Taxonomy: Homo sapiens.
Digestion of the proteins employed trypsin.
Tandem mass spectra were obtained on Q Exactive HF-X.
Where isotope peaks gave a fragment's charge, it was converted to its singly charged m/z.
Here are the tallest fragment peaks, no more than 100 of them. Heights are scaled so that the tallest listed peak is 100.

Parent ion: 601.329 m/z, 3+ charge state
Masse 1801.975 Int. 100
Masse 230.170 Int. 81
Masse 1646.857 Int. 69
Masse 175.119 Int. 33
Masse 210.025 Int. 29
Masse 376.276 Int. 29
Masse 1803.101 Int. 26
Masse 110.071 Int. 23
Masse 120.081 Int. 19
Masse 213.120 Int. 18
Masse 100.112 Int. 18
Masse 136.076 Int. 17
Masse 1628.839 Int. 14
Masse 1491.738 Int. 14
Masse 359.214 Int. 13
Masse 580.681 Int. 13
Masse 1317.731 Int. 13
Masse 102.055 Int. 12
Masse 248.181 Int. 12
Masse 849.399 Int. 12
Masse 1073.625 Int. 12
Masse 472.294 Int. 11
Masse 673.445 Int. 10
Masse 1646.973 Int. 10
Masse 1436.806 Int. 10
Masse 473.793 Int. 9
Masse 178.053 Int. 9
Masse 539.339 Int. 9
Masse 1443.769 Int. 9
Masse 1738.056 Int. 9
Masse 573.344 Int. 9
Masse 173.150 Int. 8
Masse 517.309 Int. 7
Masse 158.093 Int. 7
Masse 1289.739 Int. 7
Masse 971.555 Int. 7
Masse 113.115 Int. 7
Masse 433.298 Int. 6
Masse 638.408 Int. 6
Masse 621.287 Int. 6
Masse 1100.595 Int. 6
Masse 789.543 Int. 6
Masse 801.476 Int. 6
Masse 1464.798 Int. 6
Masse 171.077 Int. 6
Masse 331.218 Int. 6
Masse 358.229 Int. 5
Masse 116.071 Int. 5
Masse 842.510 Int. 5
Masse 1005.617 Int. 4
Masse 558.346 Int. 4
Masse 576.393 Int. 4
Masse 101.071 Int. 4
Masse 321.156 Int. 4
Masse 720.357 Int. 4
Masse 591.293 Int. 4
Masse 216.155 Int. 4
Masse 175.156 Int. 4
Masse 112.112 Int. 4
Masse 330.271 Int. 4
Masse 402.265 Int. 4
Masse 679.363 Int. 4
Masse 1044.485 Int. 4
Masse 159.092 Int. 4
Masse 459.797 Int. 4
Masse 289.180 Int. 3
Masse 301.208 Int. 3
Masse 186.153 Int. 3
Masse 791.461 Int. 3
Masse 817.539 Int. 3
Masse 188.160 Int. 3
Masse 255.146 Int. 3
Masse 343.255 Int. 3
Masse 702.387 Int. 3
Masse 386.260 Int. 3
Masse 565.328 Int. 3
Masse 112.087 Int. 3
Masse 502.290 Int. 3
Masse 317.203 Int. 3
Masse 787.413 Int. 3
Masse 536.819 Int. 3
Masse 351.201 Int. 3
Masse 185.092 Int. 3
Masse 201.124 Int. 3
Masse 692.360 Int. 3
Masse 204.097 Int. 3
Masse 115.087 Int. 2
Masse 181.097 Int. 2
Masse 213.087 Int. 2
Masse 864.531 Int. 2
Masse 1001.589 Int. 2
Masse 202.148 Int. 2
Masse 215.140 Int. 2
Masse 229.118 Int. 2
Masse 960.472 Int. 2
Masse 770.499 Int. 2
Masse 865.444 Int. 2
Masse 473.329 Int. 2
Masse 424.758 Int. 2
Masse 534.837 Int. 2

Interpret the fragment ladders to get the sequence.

For precursor m/z 601.329 and charge 3+: neutral mass 1800.965 Da.

The y-ion series, read from the C-terminus, with a start of 19.018 (water plus a proton):
y1 175.119: +156.101 = R
y? 842.510: +667.391 = an unresolved gap
y? 971.555: +129.045 = E
y? 1100.595: +129.040 = E
y? 1443.769: +343.174 = an unresolved gap
From the last y ion to the intact peptide (MH+): 358.20 = E with the terminal +229.16

Series: b; read from: N-terminus; start: a proton (1.007):
b1 359.214: +358.207 = E with the terminal +229.16
b2 472.294: +113.080 = L/I
b3 573.344: +101.050 = T
b4 702.387: +129.043 = E
b6 960.472: +258.085 = a gap consistent with E + E
b7 1317.731: +357.259 = K(+229.16)
b8 1464.798: +147.067 = F
Subtracting water and the last b ion from MH+: 319.16 = perhaps R + Y (order unknown)

Between the cleavages of b 1464.798 and y 175.119, by the precursor mass: 163.06 = Y

So the match is [TMT6plex]-ELTEEEK[TMT6plex]FYR, and its mass works out to 1800.966 Da. The mass differences alone cannot distinguish L from I.

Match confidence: confident, 99%
Fragment ions:
* 1801.975 = p
* 230.170 = whole tag
* 175.119 = y1
* 120.081 = imm(F)
* 136.076 = imm(Y)
* 359.214 = b1
* 1317.731 = b7
* 102.055 = imm(E)
* 472.294 = b2
* 1436.806 = a8
* 1443.769 = y9
* 573.344 = b3
* 158.093 = y1-NH3
* 1289.739 = a7
* 971.555 = y5
* 1100.595 = y6
* 1464.798 = b8
* 331.218 = a1
* 842.510 = y4
* 321.156 = y2-NH3
* 702.387 = b4
* 112.087 = imm(R-NH3)
* 960.472 = b6